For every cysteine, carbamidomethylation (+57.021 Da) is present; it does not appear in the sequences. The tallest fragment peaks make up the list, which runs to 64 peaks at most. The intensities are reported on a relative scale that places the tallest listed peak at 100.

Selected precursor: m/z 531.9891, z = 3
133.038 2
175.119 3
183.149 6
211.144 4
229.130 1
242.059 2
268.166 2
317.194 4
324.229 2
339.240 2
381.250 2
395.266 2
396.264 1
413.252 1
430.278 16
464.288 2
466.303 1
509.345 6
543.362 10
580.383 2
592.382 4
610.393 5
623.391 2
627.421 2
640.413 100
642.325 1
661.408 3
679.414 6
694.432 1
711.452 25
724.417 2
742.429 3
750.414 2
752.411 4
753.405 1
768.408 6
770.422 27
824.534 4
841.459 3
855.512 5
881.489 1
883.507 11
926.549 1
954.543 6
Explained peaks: 175.12 y1 +R; 317.19 y3 +AA; 430.28 y4 +L; 543.36 y5 +I; 640.41 y6 +P; 711.45 y7 +A; 824.53 y8 +I; 339.24 b3 +KPI; 396.26 b4 +G; 509.35 b5 +L; 610.39 b6 +T; 770.42 b7 +C; 883.51 b8 +I; 954.54 b9 +A; 229.13 y2-NH3; 413.25 y4-NH3; 623.39 y6-NH3; 592.38 b6-H2O; 752.41 b7-H2O; 742.43 a7; 855.51 a8; 926.55 a9; 183.15 internal PI-CO; 211.14 internal PI; 268.17 internal PIG; 324.23 internal PIL; 381.25 internal PIGL; 395.27 internal IAPI; 466.30 internal PILAA; 642.33 internal PIGLTC
What it could be:
* KPIGLTCIAPILAAR | 99%
PTMs: only the fixed ones
Chemical formula: C72H128N20O18S
Theoretical neutral mass: 1592.9436 Da
Share of listed intensity explained: 89%
Backbone bonds with an ion: 11 of 14
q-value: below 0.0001

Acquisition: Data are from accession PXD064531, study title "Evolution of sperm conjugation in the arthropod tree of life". Proteins were proteolysed with trypsin. Tandem mass spectra were obtained on Orbitrap Fusion Lumos.